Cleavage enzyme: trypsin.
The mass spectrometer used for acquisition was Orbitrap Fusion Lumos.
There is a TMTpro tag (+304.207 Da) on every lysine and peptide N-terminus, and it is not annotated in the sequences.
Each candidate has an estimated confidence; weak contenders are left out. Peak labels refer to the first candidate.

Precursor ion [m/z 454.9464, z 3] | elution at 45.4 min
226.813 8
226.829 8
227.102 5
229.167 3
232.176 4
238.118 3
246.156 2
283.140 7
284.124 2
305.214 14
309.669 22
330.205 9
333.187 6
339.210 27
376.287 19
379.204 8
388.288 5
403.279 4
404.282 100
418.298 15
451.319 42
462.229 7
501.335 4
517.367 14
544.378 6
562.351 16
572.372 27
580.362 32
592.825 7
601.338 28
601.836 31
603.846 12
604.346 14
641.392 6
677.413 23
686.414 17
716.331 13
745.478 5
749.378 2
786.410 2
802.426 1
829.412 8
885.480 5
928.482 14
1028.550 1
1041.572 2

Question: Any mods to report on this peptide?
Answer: Modifications to report: none.

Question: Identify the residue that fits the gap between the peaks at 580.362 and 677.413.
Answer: The residue matching the gap of 97.051 is proline (P), residue mass 97.053.

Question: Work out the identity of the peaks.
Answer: 451.319 y1 | 580.362 y2 | 677.413 y3 | 339.210 y3++ | 404.282 b1 | 501.335 b2 | 572.372 b3 | 686.414 b4 | 562.351 y2-H2O | 330.205 y3-H2O++ | 376.287 a1 | 544.378 a3 | 227.102 internal-PE | 283.140 internal-PAN | 305.214 intact tag

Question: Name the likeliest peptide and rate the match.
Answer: VPANPEK (very strong, 99%)

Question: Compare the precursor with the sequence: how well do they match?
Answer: Calculation gives m/z 454.9461, hence an error of +0.7 ppm.

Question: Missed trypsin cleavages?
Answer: No missed cleavages.

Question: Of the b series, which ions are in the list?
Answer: b1, b2, b3 and b4.

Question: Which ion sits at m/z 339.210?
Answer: m/z 339.210 = y3++; the last 3 residues (PEK), charge 2+.